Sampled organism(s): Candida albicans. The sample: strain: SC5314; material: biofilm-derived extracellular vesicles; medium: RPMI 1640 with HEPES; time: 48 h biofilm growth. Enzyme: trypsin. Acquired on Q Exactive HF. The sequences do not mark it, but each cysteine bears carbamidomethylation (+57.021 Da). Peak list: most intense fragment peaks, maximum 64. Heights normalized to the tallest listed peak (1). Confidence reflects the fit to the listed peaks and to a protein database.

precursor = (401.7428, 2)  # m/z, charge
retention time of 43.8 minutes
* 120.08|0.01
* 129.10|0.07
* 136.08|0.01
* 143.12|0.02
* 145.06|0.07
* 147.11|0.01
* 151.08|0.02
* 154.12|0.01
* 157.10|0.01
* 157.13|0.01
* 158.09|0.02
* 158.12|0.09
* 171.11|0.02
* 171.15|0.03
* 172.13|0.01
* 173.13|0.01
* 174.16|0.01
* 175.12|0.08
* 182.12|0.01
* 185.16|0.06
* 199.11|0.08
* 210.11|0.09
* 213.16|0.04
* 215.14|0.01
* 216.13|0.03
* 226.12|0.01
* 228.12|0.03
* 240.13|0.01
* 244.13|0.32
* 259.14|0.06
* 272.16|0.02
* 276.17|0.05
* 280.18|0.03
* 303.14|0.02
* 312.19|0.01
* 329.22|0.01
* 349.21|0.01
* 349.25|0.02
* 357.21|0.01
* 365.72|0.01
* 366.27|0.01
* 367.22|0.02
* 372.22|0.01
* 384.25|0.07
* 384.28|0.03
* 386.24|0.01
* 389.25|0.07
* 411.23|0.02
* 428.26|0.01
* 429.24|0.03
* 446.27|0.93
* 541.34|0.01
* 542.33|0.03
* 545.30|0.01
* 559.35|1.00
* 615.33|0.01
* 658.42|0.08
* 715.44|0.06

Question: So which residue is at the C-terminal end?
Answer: Arginine, R.

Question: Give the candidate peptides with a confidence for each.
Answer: {"SGVLGLTR": "very high"}

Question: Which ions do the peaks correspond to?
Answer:
129.10 int(GV-CO)
143.12 int(LG-CO)
145.06 b2
157.10 int(GV)
158.09 y1-NH3
171.11 int(LG)
175.12 y1
185.16 int(VL-CO)
213.16 int(VL)
215.14 int(LT)
216.13 a3
226.12 b3-H2O
244.13 b3
259.14 y2-NH3
272.16 int(GLT)
276.17 y2
280.18 y5^2+
329.22 a4
357.21 b4
372.22 y3-NH3
389.25 y3
428.26 y4-H2O
429.24 y4-NH3
446.27 y4
541.34 y5-H2O
542.33 y5-NH3
559.35 y5
658.42 y6
715.44 y7

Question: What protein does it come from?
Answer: Glutathione peroxidase (GPX31, Q59WW7), residues 115 to 122.

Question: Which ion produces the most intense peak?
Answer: At m/z 559.35 the ion is y5, which denotes the last 5 residues (LGLTR), charge 1+.